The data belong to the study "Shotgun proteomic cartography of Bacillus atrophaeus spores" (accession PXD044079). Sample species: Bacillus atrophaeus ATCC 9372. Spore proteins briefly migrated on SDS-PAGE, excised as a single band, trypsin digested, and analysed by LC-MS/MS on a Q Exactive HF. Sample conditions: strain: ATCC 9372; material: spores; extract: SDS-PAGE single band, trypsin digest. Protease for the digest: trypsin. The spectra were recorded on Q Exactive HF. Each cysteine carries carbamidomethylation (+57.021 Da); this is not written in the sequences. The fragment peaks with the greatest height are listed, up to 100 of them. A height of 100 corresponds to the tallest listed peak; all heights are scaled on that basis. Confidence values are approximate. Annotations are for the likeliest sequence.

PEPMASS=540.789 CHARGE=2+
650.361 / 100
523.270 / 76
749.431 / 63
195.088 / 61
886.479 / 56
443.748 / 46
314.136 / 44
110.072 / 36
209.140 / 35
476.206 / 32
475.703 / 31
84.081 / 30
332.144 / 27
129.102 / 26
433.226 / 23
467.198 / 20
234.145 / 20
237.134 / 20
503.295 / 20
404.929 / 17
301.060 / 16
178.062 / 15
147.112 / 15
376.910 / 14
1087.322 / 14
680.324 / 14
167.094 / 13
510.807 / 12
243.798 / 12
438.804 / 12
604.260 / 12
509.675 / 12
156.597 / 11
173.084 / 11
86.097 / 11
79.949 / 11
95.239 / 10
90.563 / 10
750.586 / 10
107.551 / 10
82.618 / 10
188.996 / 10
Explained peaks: 503.295 y5, 650.361 y6 +F, 749.431 y7 +V, 886.479 y8 +H, 443.748 y8^2, 195.088 b2 +GH, 332.144 b3 +H, 314.136 b3-H2O, 167.094 a2, 209.140 HV-CO internal, 237.134 HV internal, 86.097 imm L/I, 110.072 imm H
Match: GHHVFIASGR [very likely]
Modified residues: none
Theoretical neutral mass: 1079.5625 Da
Share of listed intensity explained: 51%
Protein: Hydrolase (BATR1942_05040, A0ABN3ZAX2)
Protein positions: 36-45
Protein's organism: Bacillus atrophaeus
Neutral mass: 1079.563 Da
Order not fixed by the main ion series: G1-H2, I6-R10